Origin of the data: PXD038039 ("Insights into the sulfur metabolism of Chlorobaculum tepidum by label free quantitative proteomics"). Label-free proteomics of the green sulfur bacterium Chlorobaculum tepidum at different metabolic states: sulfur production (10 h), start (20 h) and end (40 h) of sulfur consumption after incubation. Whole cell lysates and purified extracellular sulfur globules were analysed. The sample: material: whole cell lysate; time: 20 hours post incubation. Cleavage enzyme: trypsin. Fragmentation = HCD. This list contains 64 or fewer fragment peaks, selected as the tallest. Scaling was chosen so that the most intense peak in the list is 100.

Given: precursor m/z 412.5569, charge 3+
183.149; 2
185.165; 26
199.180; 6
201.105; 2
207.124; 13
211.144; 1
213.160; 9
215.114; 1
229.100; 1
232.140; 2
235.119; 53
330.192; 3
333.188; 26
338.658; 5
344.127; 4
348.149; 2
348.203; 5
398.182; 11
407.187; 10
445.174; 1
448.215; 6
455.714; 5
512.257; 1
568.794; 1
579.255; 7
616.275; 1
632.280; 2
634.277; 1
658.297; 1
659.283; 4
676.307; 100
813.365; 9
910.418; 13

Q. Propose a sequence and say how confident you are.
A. VLIPHPMDTGR, probability 99%

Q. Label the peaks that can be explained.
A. int IP-CO = 183.149, a2 = 185.165, int PM-CO = 201.105, int PH-CO = 207.124, int IP = 211.144, b2 = 213.160, y2-NH3 = 215.114, int PM = 229.100, y2 = 232.140, int PH = 235.119, y3 = 333.188, y6++ = 338.658, int PMD = 344.127, int IPH = 348.203, y7-H2O++ = 398.182, y7++ = 407.187, int PMDT = 445.174, y4 = 448.215, y8++ = 455.714, y9++ = 512.257, y10++ = 568.794, y5 = 579.255, y6-H2O = 658.297, y6-NH3 = 659.283, y6 = 676.307, y7 = 813.365, y8 = 910.418

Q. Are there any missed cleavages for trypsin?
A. There are none.

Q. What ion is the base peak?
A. The annotation at m/z 676.307 is y6, which stands for the last 6 residues (PMDTGR), charge 1+.